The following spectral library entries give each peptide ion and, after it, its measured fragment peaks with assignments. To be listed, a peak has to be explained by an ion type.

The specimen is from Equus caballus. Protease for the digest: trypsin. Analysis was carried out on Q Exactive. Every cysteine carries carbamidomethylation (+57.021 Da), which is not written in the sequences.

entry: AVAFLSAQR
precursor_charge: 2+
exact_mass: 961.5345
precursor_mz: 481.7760
x: [101.0716, 112.0874, 120.0811, 143.1181, 158.0925, 171.1129, 175.1191, 242.1501, 303.1782, 461.2472, 574.3314, 721.3994, 792.4363]
rel: [12, 4, 100, 74, 6, 45, 23, 19, 8, 22, 30, 20, 42]
label: ["immonium Q", "immonium R-NH3", "immonium F", "a2", "y1-NH3", "b2", "y1", "b3", "y2", "y4", "y5", "y6", "y7"]
Est. probability: 99%

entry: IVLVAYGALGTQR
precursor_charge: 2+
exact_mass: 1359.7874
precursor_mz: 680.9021
x: [101.0716, 136.0760, 143.1181, 158.0925, 171.1129, 175.1193, 185.1652, 213.1601, 284.1974, 292.1295, 312.2281, 326.2440, 383.2651, 425.3130, 461.2473, 574.3308, 645.3668, 702.3900, 865.4533, 936.4904, 1035.5597, 1148.6429]
rel: [6, 44, 3, 4, 5, 24, 72, 100, 15, 6, 6, 27, 5, 3, 13, 8, 5, 28, 34, 47, 21, 19]
label: ["immonium Q", "immonium Y", "int(VA-CO)", "y1-NH3", "int(VA)", "y1", "a2", "b2", "int(LVA)", "int(AYG)", "int(VLV)", "b3", "int(VLVA)", "b4", "y4", "y5", "y6", "y7", "y8", "y9", "y10", "y11"]
Est. probability: 99%

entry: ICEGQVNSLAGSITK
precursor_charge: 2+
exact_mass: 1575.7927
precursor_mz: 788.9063
x: [101.0715, 102.0555, 129.1025, 130.0864, 133.0433, 147.1129, 186.0875, 230.1499, 246.1274, 248.1608, 262.0856, 274.1222, 290.0808, 297.1197, 315.1295, 347.1026, 361.2444, 386.2038, 403.1662, 437.2395, 448.2773, 475.1602, 505.2982, 576.3362, 689.4194, 776.4534, 890.4944, 989.5633, 1100.6031, 1174.6458, 1285.6747, 1303.6902]
rel: [15, 19, 42, 20, 40, 23, 18, 15, 33, 67, 43, 100, 69, 31, 19, 33, 17, 9, 18, 18, 23, 37, 63, 69, 24, 35, 72, 58, 12, 51, 15, 37]
label: ["immonium Q", "immonium E", "y1-H2O", "y1-NH3", "immonium C(cam)", "y1", "int(GQ)", "y2-H2O", "a2", "y2", "int(CE-CO)", "b2", "int(CE)", "int(EGQ-H2O)", "int(EGQ)", "int(CEG)", "y3", "int(NSLA)", "b3", "y9-NH3++", "y4", "int(CEGQ)", "y5", "y6", "y7", "y8", "y9", "y10", "y11-NH3", "y12", "y13-H2O", "y13"]
Est. probability: 99%